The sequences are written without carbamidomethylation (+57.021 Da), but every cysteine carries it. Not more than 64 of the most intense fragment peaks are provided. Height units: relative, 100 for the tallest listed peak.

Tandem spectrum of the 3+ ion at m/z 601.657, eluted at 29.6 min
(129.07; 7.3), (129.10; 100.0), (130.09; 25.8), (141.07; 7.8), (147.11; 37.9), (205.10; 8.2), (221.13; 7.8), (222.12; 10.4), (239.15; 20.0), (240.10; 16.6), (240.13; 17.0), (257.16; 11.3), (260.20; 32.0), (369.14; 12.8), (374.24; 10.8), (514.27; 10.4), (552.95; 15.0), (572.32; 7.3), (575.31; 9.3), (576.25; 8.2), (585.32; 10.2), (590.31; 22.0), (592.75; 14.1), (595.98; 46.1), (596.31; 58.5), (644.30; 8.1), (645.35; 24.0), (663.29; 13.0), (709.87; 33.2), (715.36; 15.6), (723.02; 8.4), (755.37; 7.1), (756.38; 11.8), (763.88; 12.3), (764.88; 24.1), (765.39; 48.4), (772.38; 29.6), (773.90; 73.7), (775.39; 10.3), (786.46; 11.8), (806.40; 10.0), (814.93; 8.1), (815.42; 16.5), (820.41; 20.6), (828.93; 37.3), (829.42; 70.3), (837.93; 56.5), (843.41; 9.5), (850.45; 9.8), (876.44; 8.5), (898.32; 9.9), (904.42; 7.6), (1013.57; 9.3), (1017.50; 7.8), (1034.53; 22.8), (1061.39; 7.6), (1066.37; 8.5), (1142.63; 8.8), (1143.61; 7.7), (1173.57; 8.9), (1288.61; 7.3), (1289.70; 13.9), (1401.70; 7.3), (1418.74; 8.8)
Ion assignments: y1-H2O 129.10, y1-NH3 130.09, y1 147.11, b2-H2O 239.15, b2-NH3 240.13, b2 257.16, y2 260.20, y3 374.24, b4 514.27, p-NH3+++ 595.98, p-NH3+++ M+1 596.31, b5-NH3 644.30, y10++ 645.35, y11++ 709.87, b11++ 715.36, b12-NH3++ 763.88, y12-NH3++ 765.39, b12++ 772.38, y12++ 773.90, y6 786.46, b13-NH3++ 820.41, b13++ 828.93, y13-NH3++ 829.42, y13++ 837.93, b7 904.42, b8 1017.50, y9 1142.63, y10 1289.70, y11 1418.74
Putative IDs:
1) KQQEFENIRQQNLK (confident)
Explained intensity: 69%
Bonds covered: 10 of 13
Neutral mass: 1801.949 Da
Residues the ladder does not order: E6-N7, R9-Q11

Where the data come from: The sample comes from Homo sapiens. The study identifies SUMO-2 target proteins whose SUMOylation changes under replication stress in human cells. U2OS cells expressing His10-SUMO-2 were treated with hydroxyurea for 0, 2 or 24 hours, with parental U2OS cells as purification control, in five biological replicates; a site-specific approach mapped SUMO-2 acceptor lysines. Conditions of this sample: strain: U2OS; treatment: hydroxyurea; time: 24 h; extract: His10-SUMO-2 conjugate purification (denaturing). Digest: trypsin. The experiment used HCD for fragmentation.